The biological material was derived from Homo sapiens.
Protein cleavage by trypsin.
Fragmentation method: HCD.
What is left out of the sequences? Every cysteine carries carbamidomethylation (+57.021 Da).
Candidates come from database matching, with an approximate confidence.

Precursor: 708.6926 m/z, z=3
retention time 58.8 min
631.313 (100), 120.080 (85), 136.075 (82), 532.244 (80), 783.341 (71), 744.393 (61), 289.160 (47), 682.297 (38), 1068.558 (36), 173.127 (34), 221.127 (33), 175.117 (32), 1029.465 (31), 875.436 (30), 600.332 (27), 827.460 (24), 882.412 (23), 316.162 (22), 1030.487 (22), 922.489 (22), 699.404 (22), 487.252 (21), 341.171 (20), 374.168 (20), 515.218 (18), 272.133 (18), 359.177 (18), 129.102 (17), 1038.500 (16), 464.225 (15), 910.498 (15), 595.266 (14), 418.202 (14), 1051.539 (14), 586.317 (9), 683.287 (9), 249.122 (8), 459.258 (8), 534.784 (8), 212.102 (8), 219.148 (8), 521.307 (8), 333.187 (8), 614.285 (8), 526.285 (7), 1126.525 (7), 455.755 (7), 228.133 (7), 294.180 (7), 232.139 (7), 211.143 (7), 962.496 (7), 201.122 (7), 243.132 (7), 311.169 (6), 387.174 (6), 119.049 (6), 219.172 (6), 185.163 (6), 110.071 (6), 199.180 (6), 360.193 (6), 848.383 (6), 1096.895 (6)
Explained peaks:
mz,ion
120.080,imm. F
136.075,imm. Y
175.117,y1
211.143,b2
228.133,internal VQ
272.133,y2-NH3
289.160,y2
316.162,y5(2+)
374.168,internal PEF
418.202,y3
459.258,a4
487.252,b4
515.218,y4-NH3
532.244,y4
586.317,internal PEFIV
600.332,b5
614.285,y5-NH3
631.313,y5
699.404,b6
744.393,y6
827.460,b7
875.436,y7
910.498,b8-H2O
1038.500,y8
1068.558,b10-H2O
Best match: LPEFIVQTASYMLVNENR
Match probability: 99%
Formula: C95H150N24O29S; Calculated mass: 2123.0721 Da; Precursor error: -7.6 ppm; Matched intensity: 60%; Cleavages seen: 13 of 17; Taxon: Homo sapiens; Neutral mass: 2123.056 Da